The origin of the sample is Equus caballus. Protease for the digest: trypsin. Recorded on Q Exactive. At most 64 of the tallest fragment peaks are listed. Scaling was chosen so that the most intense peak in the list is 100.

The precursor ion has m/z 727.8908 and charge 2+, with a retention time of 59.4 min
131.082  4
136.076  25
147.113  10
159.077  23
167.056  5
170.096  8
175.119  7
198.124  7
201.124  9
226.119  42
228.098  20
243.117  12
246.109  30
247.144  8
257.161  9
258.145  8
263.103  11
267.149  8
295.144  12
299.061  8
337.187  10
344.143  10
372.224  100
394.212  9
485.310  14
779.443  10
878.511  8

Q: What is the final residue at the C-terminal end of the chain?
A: Lysine (K).

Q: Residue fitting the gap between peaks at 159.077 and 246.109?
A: Between the peaks lies a gap of 87.032, matching serine (S), for which the residue mass is 87.032.

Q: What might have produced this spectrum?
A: TGSMSIVFFLPQK
Confidence in the match: 0.99
Also possible: n/a

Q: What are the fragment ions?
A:
- y(1), 147.113
- y(3), 372.224
- y(4), 485.310
- y(6), 779.443
- y(7), 878.511
- b(2), 159.077
- b(3), 246.109
- y(2)-H2O, 257.161
- y(2)-NH3, 258.145
- b(3)-H2O, 228.098
- a(2), 131.082
- int(PQ-CO), 198.124
- int(SI), 201.124
- int(PQ), 226.119
- int(VF), 247.144
- int(FF-CO), 267.149
- int(FF), 295.144
- int(VFF), 394.212

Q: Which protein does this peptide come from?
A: Serpin family F member 1 (SERPINF1, A0A9L0TIY3), residues 278 to 290; it is shared, with other genes numbering 1.

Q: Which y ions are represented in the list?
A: y1, y3, y4, y6 and y7.

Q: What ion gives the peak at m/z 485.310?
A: m/z 485.310 represents y(4), namely the last 4 residues (LPQK), charge 1+.